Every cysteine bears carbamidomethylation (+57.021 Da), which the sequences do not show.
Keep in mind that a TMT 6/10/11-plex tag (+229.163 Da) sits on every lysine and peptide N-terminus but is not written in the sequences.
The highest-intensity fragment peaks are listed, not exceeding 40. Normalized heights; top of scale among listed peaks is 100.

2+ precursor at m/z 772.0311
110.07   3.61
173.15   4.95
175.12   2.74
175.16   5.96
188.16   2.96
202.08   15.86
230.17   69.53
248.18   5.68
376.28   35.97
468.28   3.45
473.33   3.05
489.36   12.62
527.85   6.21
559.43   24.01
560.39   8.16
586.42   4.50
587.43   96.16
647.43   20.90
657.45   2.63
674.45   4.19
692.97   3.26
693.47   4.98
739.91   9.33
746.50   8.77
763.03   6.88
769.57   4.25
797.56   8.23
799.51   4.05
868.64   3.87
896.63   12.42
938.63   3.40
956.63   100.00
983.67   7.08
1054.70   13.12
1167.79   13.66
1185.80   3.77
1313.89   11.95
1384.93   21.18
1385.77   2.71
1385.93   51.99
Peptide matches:
1. KPLVSAIK | 0.99
Elemental formula: C64[13C]12H134N13[15N]3O16; Calculated mass: 1542.0477 Da; Mass error: -0.1 ppm; Share of listed intensity explained: 73%; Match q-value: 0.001; Measured neutral mass: 1542.048 Da
Assigned peaks:
110.07   3.61 <unknown>
173.15   4.95 <unknown>
175.12   2.74 <unknown>
175.16   5.96 <unknown>
188.16   2.96 <unknown>
202.08   15.86 <unknown>
230.17   69.53 <tag ion>
248.18   5.68 <unknown>
376.28   35.97 <y1>
468.28   3.45 <PLVSA internal>
473.33   3.05 <unknown>
489.36   12.62 <y2>
527.85   6.21 <b6 2+>
559.43   24.01 <a1>
560.39   8.16 <y3>
586.42   4.50 <unknown>
587.43   96.16 <b1>
647.43   20.90 <y4>
657.45   2.63 <unknown>
674.45   4.19 <unknown>
692.97   3.26 <unknown>
693.47   4.98 <unknown>
739.91   9.33 <unknown>
746.50   8.77 <y5>
763.03   6.88 <p-H2O 2+>
769.57   4.25 <a3>
797.56   8.23 <b3>
799.51   4.05 <unknown>
868.64   3.87 <a4>
896.63   12.42 <b4>
938.63   3.40 <y7-H2O>
956.63   100.00 <y7>
983.67   7.08 <b5>
1054.70   13.12 <b6>
1167.79   13.66 <b7>
1185.80   3.77 <unknown>
1313.89   11.95 <unknown>
1384.93   21.18 <unknown>
1385.77   2.71 <unknown>
1385.93   51.99 <unknown>

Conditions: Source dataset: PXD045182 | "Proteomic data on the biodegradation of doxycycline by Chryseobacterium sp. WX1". Sampled organism(s): Chryseobacterium sp. P567. Sample conditions: strain: WX1; material: cells; time: 24 h; medium: doxycycline degradation medium. The sample was digested using trypsin. Instrument: Orbitrap Exploris 480, HCD.